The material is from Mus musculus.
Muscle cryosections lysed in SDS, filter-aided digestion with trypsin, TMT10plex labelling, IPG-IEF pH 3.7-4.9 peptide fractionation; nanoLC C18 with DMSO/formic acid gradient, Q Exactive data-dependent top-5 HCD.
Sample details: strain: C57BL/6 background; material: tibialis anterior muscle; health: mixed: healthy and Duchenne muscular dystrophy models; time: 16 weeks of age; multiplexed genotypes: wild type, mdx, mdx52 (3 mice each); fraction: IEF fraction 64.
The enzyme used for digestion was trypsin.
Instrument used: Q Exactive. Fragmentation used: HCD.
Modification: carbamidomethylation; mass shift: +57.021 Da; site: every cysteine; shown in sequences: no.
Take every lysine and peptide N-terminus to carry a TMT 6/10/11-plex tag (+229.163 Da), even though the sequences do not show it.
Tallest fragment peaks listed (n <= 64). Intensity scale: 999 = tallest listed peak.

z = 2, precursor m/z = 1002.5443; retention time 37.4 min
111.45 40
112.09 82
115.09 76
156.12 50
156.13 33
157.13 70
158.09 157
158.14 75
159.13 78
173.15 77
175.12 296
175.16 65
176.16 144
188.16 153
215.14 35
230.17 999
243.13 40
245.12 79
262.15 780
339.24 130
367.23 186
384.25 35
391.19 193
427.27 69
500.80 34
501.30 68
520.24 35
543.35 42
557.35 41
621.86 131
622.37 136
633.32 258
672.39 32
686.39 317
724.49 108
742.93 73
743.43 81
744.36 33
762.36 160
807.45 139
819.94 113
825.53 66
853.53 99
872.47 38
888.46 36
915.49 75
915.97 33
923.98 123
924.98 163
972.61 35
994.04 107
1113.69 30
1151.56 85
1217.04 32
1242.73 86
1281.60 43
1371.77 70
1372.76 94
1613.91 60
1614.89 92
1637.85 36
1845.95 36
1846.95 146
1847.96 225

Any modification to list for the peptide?
No, none.

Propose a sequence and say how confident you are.
HKEFLEELEESR
Probability correct: 99%

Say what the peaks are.
112.09 Imm-R-NH3; 158.09 y1-NH3; 175.12 y1; 215.14 int. LE-CO; 230.17 tag ion; 243.13 int. LE; 245.12 y2-NH3; 262.15 y2; 339.24 a1; 367.23 b1; 391.19 y3; 520.24 y4; 621.86 b6++; 622.37 b6++ M+1; 633.32 y5; 686.39 b7++; 724.49 b2; 742.93 b8++; 743.43 b8++ M+1; 744.36 y6-H2O; 762.36 y6; 807.45 b9++; 825.53 a3; 853.53 b3; 915.49 b11++; 994.04 precursor-NH3++; 1151.56 y9; 1242.73 b6; 1371.77 b7; 1372.76 b7 M+1; 1637.85 y11

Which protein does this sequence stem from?
Spectrin beta chain, erythrocytic (Sptb, P15508), residues 777 to 788.

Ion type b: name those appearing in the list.
b1, b2, b3, b6, b7, b8, b9 and b11.